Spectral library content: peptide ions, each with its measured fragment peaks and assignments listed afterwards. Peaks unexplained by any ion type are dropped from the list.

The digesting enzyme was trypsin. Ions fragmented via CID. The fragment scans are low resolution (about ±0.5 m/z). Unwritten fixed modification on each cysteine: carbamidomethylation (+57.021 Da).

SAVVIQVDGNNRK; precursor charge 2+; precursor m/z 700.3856
1253.71;5 b12
1143.68;10 y10 isotope
1142.72;17 y10
1044.61;38 y9 isotope
1043.63;58 y9
1027.69;5 y9-17 isotope
1026.59;9 y9-17
1025.67;7 y9-18
931.53;40 y8 isotope
930.53;100 y8
914.51;7 y8-17 isotope
913.53;25 y8-17
912.54;13 y8-18
813.59;4 b8 isotope
812.49;14 b8
803.51;25 y7 isotope
802.50;84 y7
785.44;13 y7-17
784.45;9 y7-18
704.43;6 y6 isotope
703.41;14 y6
621.56;42 y11(2+)
571.63;56 y10(2+)
531.35;5 y4
522.48;39 y9(2+)
471.32;4 b5 isotope
470.35;17 b5
466.00;7 y8(2+)
452.20;9 b5-18
442.32;17 a5
417.33;5 y3
358.41;7 b4 isotope
357.33;29 b4
339.29;9 b4-18
329.34;10 a4
258.19;27 b3
240.22;5 b3-18
Chance of being right: 0.99